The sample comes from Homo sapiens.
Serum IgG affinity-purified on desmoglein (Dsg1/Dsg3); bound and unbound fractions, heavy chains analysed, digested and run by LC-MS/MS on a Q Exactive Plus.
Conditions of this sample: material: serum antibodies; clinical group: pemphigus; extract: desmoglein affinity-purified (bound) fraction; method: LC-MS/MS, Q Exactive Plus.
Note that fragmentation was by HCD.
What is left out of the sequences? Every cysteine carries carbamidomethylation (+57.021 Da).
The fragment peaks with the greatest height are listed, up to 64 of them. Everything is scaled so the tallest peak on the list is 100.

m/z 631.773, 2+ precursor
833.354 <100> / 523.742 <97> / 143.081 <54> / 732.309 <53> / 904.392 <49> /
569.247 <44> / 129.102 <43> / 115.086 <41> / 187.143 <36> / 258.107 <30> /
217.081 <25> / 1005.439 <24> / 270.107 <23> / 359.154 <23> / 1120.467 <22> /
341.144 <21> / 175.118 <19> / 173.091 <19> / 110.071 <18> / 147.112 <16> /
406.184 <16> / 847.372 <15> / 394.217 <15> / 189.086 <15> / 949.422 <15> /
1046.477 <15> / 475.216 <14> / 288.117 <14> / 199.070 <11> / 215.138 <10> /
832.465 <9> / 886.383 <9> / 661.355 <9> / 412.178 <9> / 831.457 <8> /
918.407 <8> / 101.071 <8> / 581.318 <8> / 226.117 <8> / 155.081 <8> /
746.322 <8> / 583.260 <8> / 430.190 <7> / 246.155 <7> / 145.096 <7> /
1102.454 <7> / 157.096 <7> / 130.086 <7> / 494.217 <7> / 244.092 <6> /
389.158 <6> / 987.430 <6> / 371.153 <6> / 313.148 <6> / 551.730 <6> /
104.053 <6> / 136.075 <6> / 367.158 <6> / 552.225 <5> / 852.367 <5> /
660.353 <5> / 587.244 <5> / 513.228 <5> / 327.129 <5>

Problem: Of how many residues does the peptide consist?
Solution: 10 residues long.

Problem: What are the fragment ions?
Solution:
ion	m/z
y1 +R	175.118
y2 +A	246.155
y3 +C	406.184
y4 +Y	569.247
y5 +Y	732.309
y6 +T	833.354
y7 +A	904.392
y8 +T	1005.439
y9 +D	1120.467
b1 +[Carbamyl]-V	143.081
b2 +D	258.107
b3 +T	359.154
b4 +A	430.190
y3-17	389.158
y4-17	552.225
y7-18	886.383
y8-18	987.430
y8-18^2	494.217
y9-18	1102.454
y9-18^2	551.730
b3-18	341.144
b4-18	412.178
b5-18	513.228
a1	115.086
int. TA-28	145.096
int. TA-18	155.081
int. TA	173.091
int. DT-28	189.086
int. DT-18	199.070
int. DT	217.081
int. DTA-18	270.107
int. DTA	288.117
Imm-Y	136.075

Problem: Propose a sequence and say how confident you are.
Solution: [Carbamyl]-VDTATYYCAR [0.90]